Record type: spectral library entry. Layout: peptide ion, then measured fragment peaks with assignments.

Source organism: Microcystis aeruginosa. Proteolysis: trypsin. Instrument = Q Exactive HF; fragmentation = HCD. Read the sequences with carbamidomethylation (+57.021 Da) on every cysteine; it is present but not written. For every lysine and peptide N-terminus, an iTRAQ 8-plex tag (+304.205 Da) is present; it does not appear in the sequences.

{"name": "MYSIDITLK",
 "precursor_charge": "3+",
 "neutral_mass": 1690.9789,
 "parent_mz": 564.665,
 "ions": [
  {"mz": 102.055, "intensity": 8},
  {"mz": 129.102, "intensity": 17},
  {"mz": 130.087, "intensity": 5},
  {"mz": 136.076, "intensity": 11, "ann": "immonium Y"},
  {"mz": 139.087, "intensity": 11},
  {"mz": 141.093, "intensity": 19},
  {"mz": 141.103, "intensity": 10},
  {"mz": 143.100, "intensity": 26},
  {"mz": 143.109, "intensity": 5},
  {"mz": 145.100, "intensity": 16},
  {"mz": 145.110, "intensity": 22},
  {"mz": 147.109, "intensity": 29},
  {"mz": 149.117, "intensity": 12},
  {"mz": 153.108, "intensity": 4},
  {"mz": 159.104, "intensity": 7},
  {"mz": 161.111, "intensity": 8},
  {"mz": 163.111, "intensity": 7},
  {"mz": 165.117, "intensity": 4},
  {"mz": 175.119, "intensity": 4},
  {"mz": 187.126, "intensity": 5},
  {"mz": 187.144, "intensity": 8},
  {"mz": 188.110, "intensity": 7},
  {"mz": 201.124, "intensity": 11},
  {"mz": 201.183, "intensity": 100},
  {"mz": 203.184, "intensity": 47},
  {"mz": 205.190, "intensity": 24},
  {"mz": 211.108, "intensity": 5},
  {"mz": 213.114, "intensity": 10},
  {"mz": 215.121, "intensity": 29},
  {"mz": 215.139, "intensity": 4},
  {"mz": 219.193, "intensity": 87},
  {"mz": 221.194, "intensity": 39},
  {"mz": 223.201, "intensity": 21},
  {"mz": 229.118, "intensity": 12},
  {"mz": 231.127, "intensity": 8},
  {"mz": 233.131, "intensity": 27},
  {"mz": 305.209, "intensity": 27, "ann": "whole tag"},
  {"mz": 312.154, "intensity": 4},
  {"mz": 318.221, "intensity": 11},
  {"mz": 328.206, "intensity": 4},
  {"mz": 344.209, "intensity": 6},
  {"mz": 346.215, "intensity": 18},
  {"mz": 404.280, "intensity": 4},
  {"mz": 418.293, "intensity": 20},
  {"mz": 436.250, "intensity": 20, "ann": "b1"},
  {"mz": 451.315, "intensity": 100, "ann": "y1"},
  {"mz": 461.299, "intensity": 7},
  {"mz": 475.279, "intensity": 5},
  {"mz": 493.290, "intensity": 5},
  {"mz": 522.356, "intensity": 4},
  {"mz": 531.378, "intensity": 8},
  {"mz": 552.364, "intensity": 4},
  {"mz": 581.356, "intensity": 5},
  {"mz": 598.384, "intensity": 5},
  {"mz": 599.311, "intensity": 9, "ann": "b2"},
  {"mz": 612.364, "intensity": 4},
  {"mz": 622.344, "intensity": 4},
  {"mz": 640.358, "intensity": 11},
  {"mz": 665.445, "intensity": 6, "ann": "y3"},
  {"mz": 668.334, "intensity": 8, "ann": "b3-18"},
  {"mz": 686.344, "intensity": 10, "ann": "b3"},
  {"mz": 739.429, "intensity": 6},
  {"mz": 823.483, "intensity": 6},
  {"mz": 914.456, "intensity": 16, "ann": "b5"}
]}
Est. probability: 0.98

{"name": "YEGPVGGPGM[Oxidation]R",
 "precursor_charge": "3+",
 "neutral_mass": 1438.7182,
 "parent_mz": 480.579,
 "ions": [
  {"mz": 102.055, "intensity": 22, "ann": "immonium E"},
  {"mz": 112.087, "intensity": 7, "ann": "immonium R-17"},
  {"mz": 127.087, "intensity": 16},
  {"mz": 136.076, "intensity": 27, "ann": "immonium Y"},
  {"mz": 139.087, "intensity": 9},
  {"mz": 141.093, "intensity": 18},
  {"mz": 143.100, "intensity": 19},
  {"mz": 145.100, "intensity": 16},
  {"mz": 145.110, "intensity": 13},
  {"mz": 147.109, "intensity": 21},
  {"mz": 153.108, "intensity": 15},
  {"mz": 155.081, "intensity": 20},
  {"mz": 157.097, "intensity": 11},
  {"mz": 158.081, "intensity": 9},
  {"mz": 158.093, "intensity": 9, "ann": "y1-17"},
  {"mz": 159.104, "intensity": 12},
  {"mz": 160.088, "intensity": 42},
  {"mz": 161.110, "intensity": 10},
  {"mz": 162.095, "intensity": 11},
  {"mz": 163.098, "intensity": 38},
  {"mz": 163.111, "intensity": 17},
  {"mz": 166.102, "intensity": 22},
  {"mz": 167.118, "intensity": 9},
  {"mz": 169.133, "intensity": 38},
  {"mz": 171.076, "intensity": 9},
  {"mz": 175.119, "intensity": 34, "ann": "y1"},
  {"mz": 176.113, "intensity": 11},
  {"mz": 201.183, "intensity": 47},
  {"mz": 203.183, "intensity": 21},
  {"mz": 205.190, "intensity": 7},
  {"mz": 206.619, "intensity": 10, "ann": "y4-64(2+)"},
  {"mz": 219.193, "intensity": 36},
  {"mz": 221.194, "intensity": 15},
  {"mz": 238.618, "intensity": 18, "ann": "y4(2+)"},
  {"mz": 299.161, "intensity": 10},
  {"mz": 305.209, "intensity": 24},
  {"mz": 315.177, "intensity": 9, "ann": "y3-64"},
  {"mz": 323.220, "intensity": 26},
  {"mz": 376.243, "intensity": 8},
  {"mz": 377.733, "intensity": 14},
  {"mz": 380.257, "intensity": 9},
  {"mz": 395.202, "intensity": 9},
  {"mz": 412.230, "intensity": 21, "ann": "y4-64"},
  {"mz": 418.294, "intensity": 7},
  {"mz": 419.766, "intensity": 7},
  {"mz": 429.766, "intensity": 13},
  {"mz": 440.278, "intensity": 15, "ann": "a1"},
  {"mz": 449.304, "intensity": 8},
  {"mz": 451.315, "intensity": 19},
  {"mz": 468.273, "intensity": 51, "ann": "b1"},
  {"mz": 469.252, "intensity": 20, "ann": "y5-64"},
  {"mz": 471.300, "intensity": 16},
  {"mz": 476.227, "intensity": 8, "ann": "y4"},
  {"mz": 482.277, "intensity": 14},
  {"mz": 499.249, "intensity": 8},
  {"mz": 509.243, "intensity": 7},
  {"mz": 526.273, "intensity": 100, "ann": "y6-64"},
  {"mz": 590.270, "intensity": 28, "ann": "y6"},
  {"mz": 597.315, "intensity": 15, "ann": "b2"},
  {"mz": 625.341, "intensity": 25, "ann": "y7-64"},
  {"mz": 636.319, "intensity": 9, "ann": "b3-18"},
  {"mz": 640.377, "intensity": 7},
  {"mz": 654.336, "intensity": 79, "ann": "b3"},
  {"mz": 656.432, "intensity": 7}
]}
Est. probability: 0.95

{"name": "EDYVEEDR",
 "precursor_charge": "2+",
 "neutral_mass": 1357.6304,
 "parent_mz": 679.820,
 "ions": [
  {"mz": 102.055, "intensity": 7, "ann": "immonium E"},
  {"mz": 112.087, "intensity": 12, "ann": "immonium R-17"},
  {"mz": 130.098, "intensity": 4},
  {"mz": 136.076, "intensity": 17, "ann": "immonium Y"},
  {"mz": 141.093, "intensity": 9},
  {"mz": 141.102, "intensity": 7},
  {"mz": 143.100, "intensity": 14},
  {"mz": 145.100, "intensity": 11},
  {"mz": 145.109, "intensity": 10},
  {"mz": 147.109, "intensity": 13},
  {"mz": 149.116, "intensity": 4},
  {"mz": 158.056, "intensity": 5},
  {"mz": 158.081, "intensity": 5},
  {"mz": 158.092, "intensity": 15, "ann": "y1-17"},
  {"mz": 159.104, "intensity": 6},
  {"mz": 160.088, "intensity": 27},
  {"mz": 161.110, "intensity": 7},
  {"mz": 162.095, "intensity": 11},
  {"mz": 163.098, "intensity": 21},
  {"mz": 163.111, "intensity": 5},
  {"mz": 165.117, "intensity": 5},
  {"mz": 166.102, "intensity": 14},
  {"mz": 175.119, "intensity": 100, "ann": "y1"},
  {"mz": 201.183, "intensity": 50},
  {"mz": 203.184, "intensity": 22},
  {"mz": 205.190, "intensity": 7},
  {"mz": 219.194, "intensity": 22},
  {"mz": 221.194, "intensity": 10},
  {"mz": 223.200, "intensity": 4},
  {"mz": 255.084, "intensity": 5},
  {"mz": 255.108, "intensity": 3},
  {"mz": 259.093, "intensity": 5, "ann": "internal-EE"},
  {"mz": 273.119, "intensity": 12, "ann": "y2-17"},
  {"mz": 290.146, "intensity": 38, "ann": "y2"},
  {"mz": 304.226, "intensity": 4},
  {"mz": 305.210, "intensity": 8, "ann": "whole tag"},
  {"mz": 323.219, "intensity": 8},
  {"mz": 376.246, "intensity": 10},
  {"mz": 406.255, "intensity": 4, "ann": "a1"},
  {"mz": 408.140, "intensity": 4},
  {"mz": 419.189, "intensity": 17, "ann": "y3"},
  {"mz": 434.252, "intensity": 27, "ann": "b1"},
  {"mz": 451.321, "intensity": 4},
  {"mz": 523.312, "intensity": 5},
  {"mz": 548.225, "intensity": 7, "ann": "y4"},
  {"mz": 549.281, "intensity": 37, "ann": "b2"},
  {"mz": 647.294, "intensity": 7, "ann": "y5"},
  {"mz": 684.345, "intensity": 4, "ann": "a3"},
  {"mz": 712.342, "intensity": 19, "ann": "b3"},
  {"mz": 810.362, "intensity": 39, "ann": "y6"},
  {"mz": 812.388, "intensity": 4},
  {"mz": 925.389, "intensity": 12, "ann": "y7"},
  {"mz": 940.448, "intensity": 9, "ann": "b5"},
  {"mz": 1036.421, "intensity": 6},
  {"mz": 1054.428, "intensity": 29},
  {"mz": 1056.544, "intensity": 7},
  {"mz": 1069.489, "intensity": 3, "ann": "b6"},
  {"mz": 1140.449, "intensity": 7},
  {"mz": 1198.529, "intensity": 3},
  {"mz": 1200.526, "intensity": 3},
  {"mz": 1212.521, "intensity": 3},
  {"mz": 1214.538, "intensity": 5},
  {"mz": 1216.542, "intensity": 6},
  {"mz": 1218.546, "intensity": 6}
]}
Est. probability: 0.99

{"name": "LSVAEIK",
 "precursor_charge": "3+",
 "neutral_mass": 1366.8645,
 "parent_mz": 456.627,
 "ions": [
  {"mz": 102.055, "intensity": 28, "ann": "immonium E"},
  {"mz": 129.102, "intensity": 10},
  {"mz": 136.076, "intensity": 6},
  {"mz": 139.087, "intensity": 8},
  {"mz": 141.093, "intensity": 15},
  {"mz": 141.102, "intensity": 9},
  {"mz": 143.100, "intensity": 26},
  {"mz": 145.100, "intensity": 25},
  {"mz": 145.109, "intensity": 15},
  {"mz": 147.108, "intensity": 20},
  {"mz": 149.116, "intensity": 9},
  {"mz": 153.108, "intensity": 26},
  {"mz": 159.102, "intensity": 5},
  {"mz": 160.088, "intensity": 13},
  {"mz": 160.116, "intensity": 5},
  {"mz": 161.110, "intensity": 6},
  {"mz": 162.094, "intensity": 9},
  {"mz": 163.097, "intensity": 17},
  {"mz": 163.111, "intensity": 9},
  {"mz": 165.117, "intensity": 5},
  {"mz": 166.101, "intensity": 10},
  {"mz": 173.092, "intensity": 11, "ann": "internal-AE-28"},
  {"mz": 175.119, "intensity": 9},
  {"mz": 191.066, "intensity": 6},
  {"mz": 197.128, "intensity": 11},
  {"mz": 199.107, "intensity": 5},
  {"mz": 201.087, "intensity": 21, "ann": "internal-AE"},
  {"mz": 201.183, "intensity": 62},
  {"mz": 203.183, "intensity": 20},
  {"mz": 205.190, "intensity": 13},
  {"mz": 215.120, "intensity": 9},
  {"mz": 215.139, "intensity": 6},
  {"mz": 216.148, "intensity": 5},
  {"mz": 219.193, "intensity": 42},
  {"mz": 221.194, "intensity": 16},
  {"mz": 223.200, "intensity": 8},
  {"mz": 227.102, "intensity": 10},
  {"mz": 233.131, "intensity": 7},
  {"mz": 244.161, "intensity": 6},
  {"mz": 259.092, "intensity": 13},
  {"mz": 281.167, "intensity": 8},
  {"mz": 282.170, "intensity": 12},
  {"mz": 293.695, "intensity": 5},
  {"mz": 304.226, "intensity": 9},
  {"mz": 305.209, "intensity": 28, "ann": "whole tag"},
  {"mz": 390.298, "intensity": 13, "ann": "a1"},
  {"mz": 417.290, "intensity": 5},
  {"mz": 418.292, "intensity": 89, "ann": "b1"},
  {"mz": 450.312, "intensity": 5},
  {"mz": 451.314, "intensity": 100, "ann": "y1"},
  {"mz": 458.316, "intensity": 5},
  {"mz": 475.314, "intensity": 14},
  {"mz": 477.327, "intensity": 5, "ann": "a2"},
  {"mz": 487.315, "intensity": 56, "ann": "b2-18"},
  {"mz": 505.325, "intensity": 45, "ann": "b2"},
  {"mz": 538.345, "intensity": 9},
  {"mz": 564.399, "intensity": 27, "ann": "y2"},
  {"mz": 576.400, "intensity": 9, "ann": "a3"},
  {"mz": 586.383, "intensity": 22, "ann": "b3-18"},
  {"mz": 604.393, "intensity": 30, "ann": "b3"},
  {"mz": 644.385, "intensity": 8},
  {"mz": 675.430, "intensity": 31, "ann": "b4"},
  {"mz": 693.444, "intensity": 6, "ann": "y3"},
  {"mz": 804.472, "intensity": 17, "ann": "b5"}
]}
Est. probability: 0.99

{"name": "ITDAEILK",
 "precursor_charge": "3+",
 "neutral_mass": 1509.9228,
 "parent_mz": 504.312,
 "ions": [
  {"mz": 102.055, "intensity": 24, "ann": "immonium E"},
  {"mz": 129.102, "intensity": 7},
  {"mz": 130.086, "intensity": 4},
  {"mz": 139.087, "intensity": 7},
  {"mz": 141.093, "intensity": 13},
  {"mz": 141.103, "intensity": 4},
  {"mz": 143.100, "intensity": 20},
  {"mz": 145.099, "intensity": 9},
  {"mz": 145.109, "intensity": 16},
  {"mz": 147.109, "intensity": 18},
  {"mz": 149.116, "intensity": 7},
  {"mz": 153.108, "intensity": 9},
  {"mz": 159.104, "intensity": 5},
  {"mz": 161.111, "intensity": 6},
  {"mz": 163.098, "intensity": 4},
  {"mz": 163.111, "intensity": 3},
  {"mz": 175.118, "intensity": 3},
  {"mz": 187.071, "intensity": 3, "ann": "internal-DA"},
  {"mz": 197.128, "intensity": 4},
  {"mz": 199.108, "intensity": 5},
  {"mz": 199.180, "intensity": 6},
  {"mz": 201.087, "intensity": 9, "ann": "internal-AE"},
  {"mz": 201.183, "intensity": 46},
  {"mz": 203.183, "intensity": 23},
  {"mz": 205.190, "intensity": 10},
  {"mz": 213.114, "intensity": 3},
  {"mz": 215.121, "intensity": 8},
  {"mz": 215.139, "intensity": 5},
  {"mz": 217.082, "intensity": 6, "ann": "internal-TD"},
  {"mz": 219.193, "intensity": 36},
  {"mz": 221.194, "intensity": 18},
  {"mz": 223.200, "intensity": 8},
  {"mz": 227.102, "intensity": 7},
  {"mz": 233.131, "intensity": 5},
  {"mz": 282.703, "intensity": 6, "ann": "y2(2+)"},
  {"mz": 305.209, "intensity": 26, "ann": "whole tag"},
  {"mz": 346.214, "intensity": 3},
  {"mz": 390.297, "intensity": 6, "ann": "a1"},
  {"mz": 404.277, "intensity": 7},
  {"mz": 418.293, "intensity": 50, "ann": "b1"},
  {"mz": 436.250, "intensity": 13},
  {"mz": 450.311, "intensity": 5},
  {"mz": 451.315, "intensity": 100, "ann": "y1"},
  {"mz": 461.299, "intensity": 6},
  {"mz": 475.313, "intensity": 8},
  {"mz": 501.333, "intensity": 4, "ann": "b2-18"},
  {"mz": 519.340, "intensity": 7, "ann": "b2"},
  {"mz": 522.351, "intensity": 4},
  {"mz": 549.333, "intensity": 9},
  {"mz": 564.399, "intensity": 41, "ann": "y2"},
  {"mz": 616.358, "intensity": 3, "ann": "b3-18"},
  {"mz": 622.394, "intensity": 3},
  {"mz": 634.368, "intensity": 52, "ann": "b3"},
  {"mz": 651.326, "intensity": 4},
  {"mz": 677.380, "intensity": 3},
  {"mz": 677.484, "intensity": 4, "ann": "y3"},
  {"mz": 705.405, "intensity": 31, "ann": "b4"},
  {"mz": 751.424, "intensity": 5},
  {"mz": 775.429, "intensity": 5},
  {"mz": 776.446, "intensity": 4},
  {"mz": 806.451, "intensity": 11, "ann": "a5"},
  {"mz": 816.437, "intensity": 3, "ann": "b5-18"},
  {"mz": 834.447, "intensity": 59, "ann": "b5"},
  {"mz": 947.530, "intensity": 5, "ann": "b6"}
]}
Est. probability: 0.99